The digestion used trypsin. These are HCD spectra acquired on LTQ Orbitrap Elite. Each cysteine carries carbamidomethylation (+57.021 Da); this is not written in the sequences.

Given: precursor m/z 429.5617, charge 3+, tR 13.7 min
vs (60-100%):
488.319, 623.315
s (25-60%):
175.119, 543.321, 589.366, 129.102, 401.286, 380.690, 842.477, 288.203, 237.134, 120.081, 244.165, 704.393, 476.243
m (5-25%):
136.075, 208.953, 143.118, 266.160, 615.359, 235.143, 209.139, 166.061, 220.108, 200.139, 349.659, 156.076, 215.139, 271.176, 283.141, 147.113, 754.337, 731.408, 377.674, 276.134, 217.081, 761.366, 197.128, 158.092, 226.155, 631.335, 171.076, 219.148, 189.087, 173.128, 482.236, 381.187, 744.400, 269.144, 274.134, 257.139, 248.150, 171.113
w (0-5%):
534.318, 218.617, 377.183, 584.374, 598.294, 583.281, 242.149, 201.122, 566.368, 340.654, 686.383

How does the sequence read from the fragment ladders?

The neutral mass is 1285.663 Da for the 3+ precursor at m/z 429.5617.

y ladder, read from the C-terminal end, beginning with water plus a proton (19.018):
y1 175.119: +156.101 = R
y2 288.203: +113.084 = L/I
y3 401.286: +113.083 = L/I
y4 488.319: +87.033 = S
y5 589.366: +101.047 = T
y6 704.393: +115.027 = D
From the last y ion to the intact peptide (MH+): 582.28 = a gap that this step does not resolve

Reading the b ions from the N-terminus, with a proton (1.007) as the start:
b2 266.160: +265.153 = a gap consistent with H + K
b4 482.236: +216.076 = a gap consistent with D + T, or E + S
b5 583.281: +101.045 = T

Result: [265.153][216.076]TDTSLLR, incomplete where a mass is shown. L stands for leucine or isoleucine, which have the same mass.

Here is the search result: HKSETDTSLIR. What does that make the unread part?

265.153: HK, 265.154 by calculation
216.076: SE, 216.075 by calculation
The peptide's calculated mass is 1285.663 Da.

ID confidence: 98%
Ion assignments: 158.092 [y1-NH3]; 175.119 [y1]; 248.150 [b2-H2O]; 266.160 [b2]; 271.176 [y2-NH3]; 283.141 [b5-H2O^2+]; 288.203 [y2]; 340.654 [b6-H2O^2+]; 349.659 [b6^2+]; 401.286 [y3]; 482.236 [b4]; 488.319 [y4]; 583.281 [b5]; 589.366 [y5]; 686.383 [y6-H2O]; 704.393 [y6]